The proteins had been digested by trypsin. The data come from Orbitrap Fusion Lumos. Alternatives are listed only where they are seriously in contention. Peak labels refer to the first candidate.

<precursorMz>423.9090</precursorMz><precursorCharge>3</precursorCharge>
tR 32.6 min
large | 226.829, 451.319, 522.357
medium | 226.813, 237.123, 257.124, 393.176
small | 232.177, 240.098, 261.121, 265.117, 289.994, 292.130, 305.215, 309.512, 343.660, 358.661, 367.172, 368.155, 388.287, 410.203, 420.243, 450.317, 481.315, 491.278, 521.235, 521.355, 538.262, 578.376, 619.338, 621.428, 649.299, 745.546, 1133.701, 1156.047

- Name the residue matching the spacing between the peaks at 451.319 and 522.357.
  The gap amounts to 71.038; the matching residue is alanine (A) at residue mass 71.037.

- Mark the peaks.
  237.12 a2; 257.12 int QQ; 265.12 b2; 292.13 int YQ; 305.22 tag ion; 393.18 b3; 451.32 y1; 521.24 b4; 522.36 y2; 621.43 y3; 649.30 b5

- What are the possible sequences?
  - TYQQQVAK[+304.2071] (0.99)

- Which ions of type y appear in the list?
  y1, y2 and y3.

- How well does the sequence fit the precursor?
  The theoretical m/z is 423.9089, which gives an error of +0.2 ppm.